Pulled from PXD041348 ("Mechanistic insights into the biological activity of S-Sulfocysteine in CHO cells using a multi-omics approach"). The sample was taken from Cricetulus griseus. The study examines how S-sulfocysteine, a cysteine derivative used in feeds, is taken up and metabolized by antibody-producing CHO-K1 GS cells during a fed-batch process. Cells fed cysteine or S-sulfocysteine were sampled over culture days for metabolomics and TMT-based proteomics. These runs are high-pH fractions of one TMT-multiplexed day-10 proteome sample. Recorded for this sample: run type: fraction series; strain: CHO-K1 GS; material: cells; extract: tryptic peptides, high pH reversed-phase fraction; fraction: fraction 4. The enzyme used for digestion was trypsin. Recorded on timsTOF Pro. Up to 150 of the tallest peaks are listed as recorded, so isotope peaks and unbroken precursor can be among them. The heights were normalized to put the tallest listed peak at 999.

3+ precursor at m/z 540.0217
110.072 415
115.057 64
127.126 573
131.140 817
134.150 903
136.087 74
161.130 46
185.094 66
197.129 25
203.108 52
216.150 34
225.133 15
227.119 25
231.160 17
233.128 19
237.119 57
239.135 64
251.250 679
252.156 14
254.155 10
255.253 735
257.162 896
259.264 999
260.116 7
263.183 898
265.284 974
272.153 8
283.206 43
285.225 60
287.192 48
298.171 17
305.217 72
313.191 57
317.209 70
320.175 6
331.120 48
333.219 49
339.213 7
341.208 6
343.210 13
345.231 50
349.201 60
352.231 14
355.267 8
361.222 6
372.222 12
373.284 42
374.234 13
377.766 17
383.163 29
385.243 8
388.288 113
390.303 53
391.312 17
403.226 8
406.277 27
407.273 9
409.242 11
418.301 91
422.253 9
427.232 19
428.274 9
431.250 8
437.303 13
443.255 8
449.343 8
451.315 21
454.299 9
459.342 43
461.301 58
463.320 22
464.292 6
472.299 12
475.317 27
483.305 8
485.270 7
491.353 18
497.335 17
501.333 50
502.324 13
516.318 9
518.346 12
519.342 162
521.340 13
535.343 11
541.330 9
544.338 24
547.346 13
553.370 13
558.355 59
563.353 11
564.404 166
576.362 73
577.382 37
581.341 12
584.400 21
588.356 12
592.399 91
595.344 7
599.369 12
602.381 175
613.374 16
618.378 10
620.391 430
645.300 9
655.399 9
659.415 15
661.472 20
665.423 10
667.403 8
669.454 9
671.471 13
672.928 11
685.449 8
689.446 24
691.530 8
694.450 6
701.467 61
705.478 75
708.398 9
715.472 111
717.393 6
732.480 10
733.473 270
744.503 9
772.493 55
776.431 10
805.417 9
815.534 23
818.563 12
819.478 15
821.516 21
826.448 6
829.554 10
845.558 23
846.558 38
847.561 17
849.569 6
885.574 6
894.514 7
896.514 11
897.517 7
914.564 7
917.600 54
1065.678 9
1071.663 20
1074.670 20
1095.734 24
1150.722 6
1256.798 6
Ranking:
1. (+304.21)-LTTLLAHK(+304.21)L (99%)
Molecular formula: C63[13C]14H134N14[15N]4O18
Precursor mass error: -2.6 ppm
Cleavages seen: 7 of 8
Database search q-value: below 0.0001
Stretches of unproven order: K8-L9
Interpreted peaks:
564.404,y2 +K(+304.21)L
701.467,y3 +H
772.493,y4 +A
885.574,y5 +L
418.301,b1 +(+304.21)-L
519.342,b2 +T
620.391,b3 +T
733.473,b4 +L
846.558,b5 +L
917.600,b6 +A
501.333,b2-H2O
602.381,b3-H2O
715.472,b4-H2O
390.303,a1
491.353,a2
592.399,a3
705.478,a4
818.563,a5
110.072,H immonium
127.126,reporter
131.140,reporter
134.150,reporter
847.561,b5+i